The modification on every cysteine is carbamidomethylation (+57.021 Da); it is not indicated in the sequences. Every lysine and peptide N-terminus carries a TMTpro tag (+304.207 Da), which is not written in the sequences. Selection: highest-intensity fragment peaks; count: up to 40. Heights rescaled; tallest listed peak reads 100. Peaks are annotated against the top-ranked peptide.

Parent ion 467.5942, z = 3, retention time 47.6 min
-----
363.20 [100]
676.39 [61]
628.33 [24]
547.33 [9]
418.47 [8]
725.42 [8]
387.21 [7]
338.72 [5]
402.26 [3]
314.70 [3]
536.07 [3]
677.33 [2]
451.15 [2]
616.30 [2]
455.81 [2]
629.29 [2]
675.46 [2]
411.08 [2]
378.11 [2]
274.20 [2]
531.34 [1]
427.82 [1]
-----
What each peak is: 402.26 (y3 +LNR), 531.34 (y4 +E), 628.33 (y5 +P), 314.70 (y5^2+), 725.42 (y6 +P), 363.20 (y6^2+), 547.33 (b2 +LE), 676.39 (b3 +E), 338.72 (b3^2+), 387.21 (b4^2+ +P), 629.29 (y5 13C), 677.33 (b3 13C)
Peptide: LEEPPELNR
ID confidence: confident
Calculated monoisotopic mass: 1399.7632 Da | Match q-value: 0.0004 | Species: Homo sapiens

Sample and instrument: The sample was prepared from Homo sapiens. HEK293T lysate mixed with EGTA, CaCl2, MgCl2 or both, heated 42-62 °C, soluble fraction collected; reduced, alkylated, SP3 cleanup, LysC/trypsin digestion, TMTpro labelling, fractionation; Orbitrap Eclipse LC-MS/MS. Sample conditions: strain: HEK293T; material: cell lysate, soluble fraction after heating; treatment: thermal gradient 42-62 °C (PISA); fraction: 3. Proteolysis: trypsin. The spectra come from Orbitrap Eclipse, and fragmentation was by CID. Fragments were measured at unit resolution, so match them within 0.5 m/z.